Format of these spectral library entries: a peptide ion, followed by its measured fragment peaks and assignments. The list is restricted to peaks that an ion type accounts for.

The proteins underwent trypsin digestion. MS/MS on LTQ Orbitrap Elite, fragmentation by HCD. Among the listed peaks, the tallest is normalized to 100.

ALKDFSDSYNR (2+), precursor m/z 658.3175
157.134 : 35 (a2)
175.119 : 30 (y1)
428.252 : 11 (b4)
539.257 : 28 (y4)
566.257 : 70 (y9++)
622.799 : 14 (y10++)
741.318 : 31 (y6)
888.384 : 54 (y7)
1003.411 : 100 (y8)
1131.512 : 29 (y9)
Est. probability: 99%

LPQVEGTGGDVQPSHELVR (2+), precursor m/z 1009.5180
175.119 : 30 (y1)
339.206 : 26 (b3)
438.274 : 35 (b4)
454.230 : 29 (int. PQVE)
567.315 : 43 (b5)
837.460 : 100 (y7)
952.962 : 69 (y18++)
1000.513 : 63 (prec-H2O++)
1064.582 : 34 (y9)
1293.661 : 53 (y12)
1394.712 : 24 (y13)
1451.738 : 84 (y14)
1580.748 : 60 (y15)
Est. probability: 99%

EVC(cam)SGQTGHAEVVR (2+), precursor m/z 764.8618
133.043 : 28 (C(cam) immonium)
175.119 : 31 (y1)
201.124 : 42 (a2)
502.301 : 28 (y4)
570.790 : 29 (y11++)
573.333 : 28 (y5)
650.805 : 100 (y12++)
710.392 : 28 (y6)
767.414 : 49 (y7)
868.468 : 55 (y8)
1053.541 : 34 (y10)
1140.577 : 67 (y11)
1300.610 : 37 (y12)
Est. probability: 99%

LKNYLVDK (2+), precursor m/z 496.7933
129.103 : 100 (y1-H2O)
130.086 : 12 (y1-NH3)
136.076 : 27 (Y immonium)
147.113 : 28 (y1)
262.140 : 11 (y2)
361.205 : 8 (y3)
391.201 : 9 (int. NYL)
431.735 : 10 (y7-NH3++)
440.251 : 17 (y7++)
637.356 : 11 (y5)
733.389 : 7 (y6-H2O)
751.398 : 41 (y6)
879.496 : 14 (y7)
Est. probability: 99%

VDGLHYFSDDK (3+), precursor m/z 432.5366
120.081 : 55 (F immonium)
129.103 : 100 (y1-H2O)
130.087 : 35 (y1-NH3)
136.076 : 28 (Y immonium)
147.113 : 54 (y1)
187.108 : 20 (a2)
189.087 : 27 (y3++)
262.140 : 73 (y2)
423.201 : 33 (int. DGLH)
456.198 : 59 (y7++)
541.253 : 21 (y9++)
598.767 : 26 (y10++)
599.268 : 28 (y10++ M+1)
611.273 : 37 (y5)
774.335 : 46 (y6)
Est. probability: 99%